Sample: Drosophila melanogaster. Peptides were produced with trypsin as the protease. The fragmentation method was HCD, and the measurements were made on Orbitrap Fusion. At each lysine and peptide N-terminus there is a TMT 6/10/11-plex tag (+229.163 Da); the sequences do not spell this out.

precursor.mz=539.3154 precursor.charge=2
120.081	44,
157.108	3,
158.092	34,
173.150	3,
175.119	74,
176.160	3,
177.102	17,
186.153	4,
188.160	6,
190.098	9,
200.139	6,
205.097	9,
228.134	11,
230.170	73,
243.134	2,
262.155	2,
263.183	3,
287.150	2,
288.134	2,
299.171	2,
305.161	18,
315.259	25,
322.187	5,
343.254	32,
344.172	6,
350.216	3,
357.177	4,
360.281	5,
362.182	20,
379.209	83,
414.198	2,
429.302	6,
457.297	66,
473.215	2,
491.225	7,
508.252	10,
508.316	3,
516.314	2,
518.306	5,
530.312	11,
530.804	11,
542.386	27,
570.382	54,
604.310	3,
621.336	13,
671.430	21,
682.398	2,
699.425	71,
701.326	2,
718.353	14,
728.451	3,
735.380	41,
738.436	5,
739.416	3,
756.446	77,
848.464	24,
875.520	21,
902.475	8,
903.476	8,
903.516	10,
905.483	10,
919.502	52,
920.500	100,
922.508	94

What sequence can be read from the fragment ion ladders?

For precursor m/z 539.3154 and charge 2+: neutral mass 1076.616 Da.

y series, read from the C-terminus, starting from water plus a proton (19.018):
y1 175.119: +156.101 = R
y2 322.187: +147.068 = F
y3 379.209: +57.022 = G
y4 508.252: +129.043 = E
y5 621.336: +113.084 = L/I
y6 735.380: +114.044 = N
Spacing between the final y ion and MH+: 342.24 = L/I with the terminal +229.16

For the b series, read from the N-terminus and start from a proton (1.007):
b1 343.254: +342.247 = L/I with the terminal +229.16
b2 457.297: +114.043 = N
b3 570.382: +113.085 = L/I
b4 699.425: +129.043 = E
b5 756.446: +57.021 = G
b6 903.516: +147.070 = F
Subtract the last b ion from the whole peptide (MH+, less water): 156.10 = R

The matched peptide reads LNLEGFR and has a calculated mass of 1076.618 Da. These steps cannot tell L from I.

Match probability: 99%
Assignments: {"immonium F": 120.081, "y1-18": 157.108, "y1-17": 158.092, "y1": 175.119, "GF-28 internal": 177.102, "NL-28 internal": 200.139, "GF internal": 205.097, "NL internal": 228.134, "tag ion": 230.170, "LE internal": 243.134, "y2-17": 305.161, "a1": 315.259, "y2": 322.187, "b1": 343.254, "NLE internal": 357.177, "y3-17": 362.182, "y3": 379.209, "NLEG internal": 414.198, "a2": 429.302, "b2": 457.297, "y4-17": 491.225, "y4": 508.252, "p-18^2": 530.312, "p-17^2": 530.804, "a3": 542.386, "b3": 570.382, "y5-17": 604.310, "y5": 621.336, "a4": 671.430, "b4-17": 682.398, "b4": 699.425, "y6-17": 718.353, "a5": 728.451, "y6": 735.380, "b5-18": 738.436, "b5-17": 739.416, "b5": 756.446, "a6": 875.520, "b6": 903.516}